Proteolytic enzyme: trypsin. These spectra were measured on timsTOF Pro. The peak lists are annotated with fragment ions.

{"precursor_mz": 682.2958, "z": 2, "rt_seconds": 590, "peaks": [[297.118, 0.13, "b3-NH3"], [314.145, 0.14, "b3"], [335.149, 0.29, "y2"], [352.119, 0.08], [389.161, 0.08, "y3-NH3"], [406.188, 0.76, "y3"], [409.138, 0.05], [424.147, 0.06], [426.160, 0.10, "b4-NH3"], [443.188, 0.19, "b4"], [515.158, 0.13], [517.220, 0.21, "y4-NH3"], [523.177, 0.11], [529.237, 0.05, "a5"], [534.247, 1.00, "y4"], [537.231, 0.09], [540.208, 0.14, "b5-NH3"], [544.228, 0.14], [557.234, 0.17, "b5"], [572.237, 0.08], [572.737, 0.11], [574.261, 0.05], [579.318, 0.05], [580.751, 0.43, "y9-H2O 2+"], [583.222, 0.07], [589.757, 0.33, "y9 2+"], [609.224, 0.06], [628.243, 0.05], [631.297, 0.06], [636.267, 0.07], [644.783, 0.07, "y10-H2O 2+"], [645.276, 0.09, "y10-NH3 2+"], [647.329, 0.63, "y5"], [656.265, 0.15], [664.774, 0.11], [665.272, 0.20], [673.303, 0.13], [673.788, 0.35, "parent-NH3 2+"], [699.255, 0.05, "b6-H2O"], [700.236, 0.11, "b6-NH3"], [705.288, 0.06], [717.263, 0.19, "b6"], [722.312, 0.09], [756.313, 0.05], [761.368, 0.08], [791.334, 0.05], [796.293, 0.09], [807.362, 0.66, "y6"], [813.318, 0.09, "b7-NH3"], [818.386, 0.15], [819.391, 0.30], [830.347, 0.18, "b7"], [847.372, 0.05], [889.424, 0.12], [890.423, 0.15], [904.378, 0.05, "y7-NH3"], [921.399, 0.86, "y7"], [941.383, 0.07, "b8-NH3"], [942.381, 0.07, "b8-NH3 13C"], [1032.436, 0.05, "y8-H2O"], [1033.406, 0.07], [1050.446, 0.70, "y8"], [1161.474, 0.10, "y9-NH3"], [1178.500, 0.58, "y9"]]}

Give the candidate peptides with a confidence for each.
- GQQENC[Carbamidomethyl]IQAC[Carbamidomethyl]R - firm, 99%

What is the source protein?
K Homology domain-containing protein (XAT740_LOCUS32415, A0A815IQE6, Adineta ricciae), residues 63 to 73 (other genes whose proteins hold it: 14).